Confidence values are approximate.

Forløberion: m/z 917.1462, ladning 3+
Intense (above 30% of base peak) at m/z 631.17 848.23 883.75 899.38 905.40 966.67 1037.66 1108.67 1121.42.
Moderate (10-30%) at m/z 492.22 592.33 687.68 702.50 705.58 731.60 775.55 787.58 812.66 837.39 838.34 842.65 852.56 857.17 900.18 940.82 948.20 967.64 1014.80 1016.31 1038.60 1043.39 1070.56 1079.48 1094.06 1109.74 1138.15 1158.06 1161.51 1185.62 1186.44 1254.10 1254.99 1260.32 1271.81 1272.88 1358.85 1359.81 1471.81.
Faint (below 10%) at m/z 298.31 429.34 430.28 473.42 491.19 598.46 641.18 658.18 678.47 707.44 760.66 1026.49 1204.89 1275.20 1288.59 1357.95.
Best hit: QDK[Label:13C(6)15N(2)]EPLK[Label:13C(6)15N(2)]PNPDLSYAANFLYMLR[Label:13C(6)15N(4)], uncertain; QDK[Label:13C(6)15N(2)]EPIK[Label:13C(6)15N(2)]PNPDLSYAANFLYMLR[Label:13C(6)15N(4)], uncertain
Annotation (first sequence): 298.31: y2+; 429.34: y3+; 592.33: y4+; 705.58: y5+; 852.56: y6+; 966.67: y7+; 1037.66: y8+; 1108.67: y9+; 1271.81: y10+; 1358.85: y11+; 1471.81: y12+; 842.65: y14++; 899.38: y15++; 948.20: y16++; 1016.31: y17++; 1121.42: y19++; 1185.62: y20++; 1254.10: y21++; 857.17: b15++; 1161.51: b20++; 702.50: b6-NH3+; 631.17: b11-H2O++; 687.68: b12-H2O++; 848.23: b15-H2O++; 883.75: b16-H2O++; 940.82: b17-H2O++; 967.64: y7+ iso1; 1038.60: y8+ iso1; 1109.74: y9+ iso1; 1272.88: y10+ iso1; 1359.81: y11+ iso1

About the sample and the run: The sample analysed here came from Staphylococcus aureus subsp. aureus str. Newman. Experimental condition: strain: Newman; material: cells; medium: chemically defined medium without methionine; treatment: methionine addition after methionine deprivation; dose: 10 mM methionine. Digestion was done with trypsin. Low-resolution MS/MS; allow 0.5 m/z on fragment masses.